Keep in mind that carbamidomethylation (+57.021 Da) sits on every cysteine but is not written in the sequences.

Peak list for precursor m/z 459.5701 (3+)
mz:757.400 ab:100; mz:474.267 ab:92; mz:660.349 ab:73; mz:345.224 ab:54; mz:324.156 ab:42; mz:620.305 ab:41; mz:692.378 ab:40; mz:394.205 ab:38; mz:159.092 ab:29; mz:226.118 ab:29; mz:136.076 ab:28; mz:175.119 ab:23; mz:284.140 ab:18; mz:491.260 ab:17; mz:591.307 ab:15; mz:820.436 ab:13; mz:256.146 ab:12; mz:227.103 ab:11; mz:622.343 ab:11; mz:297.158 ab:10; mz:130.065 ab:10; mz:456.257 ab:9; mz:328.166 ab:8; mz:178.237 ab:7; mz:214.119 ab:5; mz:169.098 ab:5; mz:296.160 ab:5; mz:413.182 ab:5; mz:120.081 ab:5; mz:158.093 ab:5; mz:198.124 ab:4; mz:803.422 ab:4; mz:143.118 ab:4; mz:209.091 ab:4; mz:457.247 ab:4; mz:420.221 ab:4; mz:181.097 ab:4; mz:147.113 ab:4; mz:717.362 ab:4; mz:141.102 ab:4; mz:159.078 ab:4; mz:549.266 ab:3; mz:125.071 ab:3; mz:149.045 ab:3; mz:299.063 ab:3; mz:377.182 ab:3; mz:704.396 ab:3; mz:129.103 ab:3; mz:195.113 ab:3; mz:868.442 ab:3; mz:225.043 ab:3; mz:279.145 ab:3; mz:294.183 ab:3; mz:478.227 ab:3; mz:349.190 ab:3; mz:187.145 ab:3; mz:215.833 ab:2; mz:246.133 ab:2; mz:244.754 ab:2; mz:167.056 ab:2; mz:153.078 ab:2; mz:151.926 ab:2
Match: APQPPEPWEGIR
Assignment confidence: secure, 99%
Calculated mass: 1375.6884 Da | Precursor mass error: +0.0 ppm | Explained intensity: 75% | Backbone bonds with an ion: 9 of 11 | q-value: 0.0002 | Measured neutral mass: 1375.688 Da | Residues the ladder does not order: A1-P2, G10-I11
Peak labels: 141.10 -> a(2), 158.09 -> y(1)-NH3, 159.09 -> imm. W, 169.10 -> b(2), 175.12 -> y(1), 195.11 -> internal-PP, 198.12 -> internal-PQ-CO, 209.09 -> internal-PE-H2O, 226.12 -> internal-PQ, 227.10 -> internal-PE, 256.15 -> internal-PW-CO, 279.15 -> b(3)-H2O, 284.14 -> internal-PW, 297.16 -> b(3), 324.16 -> internal-PPE, 345.22 -> y(3), 377.18 -> b(4)-NH3, 394.21 -> b(4), 413.18 -> internal-EPW, 456.26 -> y(4)-H2O, 457.25 -> y(4)-NH3, 474.27 -> y(4), 491.26 -> b(5), 549.27 -> internal-PQPPE, 620.31 -> b(6), 660.35 -> y(5), 717.36 -> b(7), 757.40 -> y(6), 868.44 -> y(7)-H2O

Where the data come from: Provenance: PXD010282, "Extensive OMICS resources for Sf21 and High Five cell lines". The study's record names Spodoptera frugiperda and Trichoplusia ni. The proteins had been digested by trypsin. Note that fragments of known charge are reported as if singly charged.